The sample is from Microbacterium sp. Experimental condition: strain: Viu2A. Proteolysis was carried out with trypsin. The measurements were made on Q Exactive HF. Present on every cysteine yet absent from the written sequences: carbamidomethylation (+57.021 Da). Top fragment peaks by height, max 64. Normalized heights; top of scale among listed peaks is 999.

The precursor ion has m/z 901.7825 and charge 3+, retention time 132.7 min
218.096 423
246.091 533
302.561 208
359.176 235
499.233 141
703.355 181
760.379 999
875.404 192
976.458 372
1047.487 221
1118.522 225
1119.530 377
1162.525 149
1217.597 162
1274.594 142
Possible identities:
  NMITGAAQMDGAILVVAATDGPMAQTR [0.90]
Modified residues: none
Molecular formula: C112H191N33O38S3
Calculated mass: 2702.3190 Da
Share of listed intensity explained: 84%
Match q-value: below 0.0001
Neutral mass: 2702.326 Da
Order taken from the database: N1-M2, T4-I13, L14-V15, P22-R27
Peak annotations:
218.096 a2
246.091 b2
359.176 b3
499.233 b5-H2O
703.355 y6
760.379 y7
875.404 y8
976.458 y9
1047.487 y10
1118.522 y11
1217.597 y12
1274.594 b13